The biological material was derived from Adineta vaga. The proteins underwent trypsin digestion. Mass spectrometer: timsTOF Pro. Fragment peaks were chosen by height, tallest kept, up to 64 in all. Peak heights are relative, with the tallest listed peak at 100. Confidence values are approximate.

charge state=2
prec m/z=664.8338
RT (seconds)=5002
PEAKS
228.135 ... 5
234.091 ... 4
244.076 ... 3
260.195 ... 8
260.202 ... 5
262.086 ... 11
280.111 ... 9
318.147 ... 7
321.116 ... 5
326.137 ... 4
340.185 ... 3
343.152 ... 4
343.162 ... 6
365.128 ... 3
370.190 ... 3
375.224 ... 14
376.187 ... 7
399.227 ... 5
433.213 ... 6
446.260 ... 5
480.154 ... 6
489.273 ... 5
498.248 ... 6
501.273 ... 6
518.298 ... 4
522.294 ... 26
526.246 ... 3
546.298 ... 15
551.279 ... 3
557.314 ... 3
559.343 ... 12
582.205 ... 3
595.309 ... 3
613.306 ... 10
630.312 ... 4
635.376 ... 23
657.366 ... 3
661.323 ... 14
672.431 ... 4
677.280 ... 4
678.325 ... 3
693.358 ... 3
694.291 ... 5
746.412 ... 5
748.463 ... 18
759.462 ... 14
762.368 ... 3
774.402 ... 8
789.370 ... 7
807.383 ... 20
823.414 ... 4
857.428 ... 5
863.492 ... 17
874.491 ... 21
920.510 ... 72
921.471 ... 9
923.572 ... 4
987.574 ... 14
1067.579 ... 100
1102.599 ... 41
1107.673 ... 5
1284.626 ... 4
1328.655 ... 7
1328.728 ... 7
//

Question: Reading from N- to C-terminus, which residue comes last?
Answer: Lysine, symbol K.

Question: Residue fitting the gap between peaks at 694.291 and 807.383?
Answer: The step is 113.092; leucine or isoleucine (L/I) has residue mass 113.084 and matches it.

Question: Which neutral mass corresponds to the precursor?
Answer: Multiplying (m/z − 1.00728) by 2 gives a neutral mass of 1327.653 Da.

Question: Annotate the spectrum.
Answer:
y2	260.195
y3	375.224
y4	522.294
y5	635.376
y6	748.463
y7	863.492
y8	920.510
y9	1067.579
b2	262.086
b6	694.291
b7	807.383
b2-H2O	244.076
b7-H2O	789.370
a2	234.091
p	1328.655
int. C[Carbamidomethyl]FG	365.128
int. LFD	376.187
int. GDLL	399.227
int. FGDL	433.213
int. C[Carbamidomethyl]FGD	480.154
int. DLLF	489.273

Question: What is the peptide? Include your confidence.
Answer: TC[Carbamidomethyl]FGDLLFDIK
Conf.: secure, 99%